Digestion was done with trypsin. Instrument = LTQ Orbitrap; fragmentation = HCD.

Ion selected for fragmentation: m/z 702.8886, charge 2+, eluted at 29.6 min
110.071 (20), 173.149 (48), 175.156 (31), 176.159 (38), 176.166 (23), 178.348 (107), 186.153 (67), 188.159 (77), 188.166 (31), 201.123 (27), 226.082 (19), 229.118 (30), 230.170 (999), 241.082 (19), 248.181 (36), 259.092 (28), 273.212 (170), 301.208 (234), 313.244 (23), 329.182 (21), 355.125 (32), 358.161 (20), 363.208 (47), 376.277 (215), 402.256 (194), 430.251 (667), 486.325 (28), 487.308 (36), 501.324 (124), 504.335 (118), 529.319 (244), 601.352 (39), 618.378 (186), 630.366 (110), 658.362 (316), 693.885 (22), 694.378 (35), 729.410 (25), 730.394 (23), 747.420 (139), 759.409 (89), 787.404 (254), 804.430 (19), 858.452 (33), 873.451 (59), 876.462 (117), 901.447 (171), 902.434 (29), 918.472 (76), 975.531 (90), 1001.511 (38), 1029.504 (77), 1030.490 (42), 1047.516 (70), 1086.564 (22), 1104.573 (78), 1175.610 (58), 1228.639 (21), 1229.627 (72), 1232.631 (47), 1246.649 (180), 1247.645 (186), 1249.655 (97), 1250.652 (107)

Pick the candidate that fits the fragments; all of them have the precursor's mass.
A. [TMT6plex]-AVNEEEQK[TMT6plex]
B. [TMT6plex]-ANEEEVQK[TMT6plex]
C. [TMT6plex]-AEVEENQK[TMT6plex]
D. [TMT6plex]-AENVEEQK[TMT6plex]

Candidate C.

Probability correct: 0.99
Fragment matches: 230.170 is tag ion | 430.251 is b2+ | 658.362 is b4+ | 787.404 is b5+ | 529.319 is b3+ | 301.208 is b1+ | 376.277 is y1+ | 402.256 is a2+ | 618.378 is y3+ | 901.447 is b6+ | 273.212 is a1+ | 747.420 is y4+ | 501.324 is a3+ | 504.335 is y2+ | 876.462 is y5+ | 630.366 is a4+ | 975.531 is y6+ | 759.409 is a5+ | 1104.573 is y7+ | 1029.504 is b7+ | 873.451 is a6+ | 601.352 is y3-NH3+ | 1001.511 is a7+ | 487.308 is y2-NH3+ | 694.378 is prec-NH3++ | 858.452 is y5-H2O+ | 229.118 is int EV | 259.092 is int EE | 486.325 is y2-H2O+ | 201.123 is int EV-CO | 729.410 is y4-H2O+ | 730.394 is y4-NH3+ | 1086.564 is y7-H2O+ | 693.885 is prec-H2O++ | 358.161 is int EVE | 241.082 is int EE-H2O